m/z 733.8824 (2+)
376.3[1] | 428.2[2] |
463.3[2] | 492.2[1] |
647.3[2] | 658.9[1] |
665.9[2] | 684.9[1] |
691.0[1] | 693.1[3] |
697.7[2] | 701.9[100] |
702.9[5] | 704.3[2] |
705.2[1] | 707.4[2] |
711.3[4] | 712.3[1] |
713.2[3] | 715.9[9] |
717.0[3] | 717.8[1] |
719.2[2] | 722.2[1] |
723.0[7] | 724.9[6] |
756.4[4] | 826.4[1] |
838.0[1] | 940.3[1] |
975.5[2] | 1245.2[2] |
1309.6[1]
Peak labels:
- 376.3: y1 +K(tmt)
- 463.3: y2 +S
- 975.5: y7
- 492.2: b2 +(tmt)-M(ox)D
- 647.3: y4-H2O
- 724.9: p-H2O++
Peptide: (tmt)-M(ox)DPNVSDSK(tmt)
Est. probability: 90%
Alternative assignments: (tmt)-PNAEDM(ox)TSK(tmt) 5%
Modified residues: a TMT 6/10/11-plex tag on the N-terminus, oxidation on M1 and a TMT 6/10/11-plex tag on K9 | Elemental formula: C55[13C]8H105N13[15N]2O22S | Calculated mass: 1465.7488 Da | Precursor error: +1.0 ppm | Share of listed intensity explained: 9% | Bond coverage: 3 of 8 | Observed mass: 1465.750 Da

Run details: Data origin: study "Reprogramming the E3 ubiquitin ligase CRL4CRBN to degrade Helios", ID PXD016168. The sample was prepared from Homo sapiens. Sample conditions: run type: fraction series; strain: Jurkat; material: cells; health: T-cell acute lymphoblastic leukemia cell line; time: 4 hours; tmt channels: vehicle (DMSO) x3, ALV1 1 µM, ALV2 1 µM; fraction: 3. Digestion of the proteins employed trypsin. Precursors were fragmented using CID; instrument: Orbitrap Fusion Lumos. Fragments were measured at unit resolution, so match them within 0.5 m/z.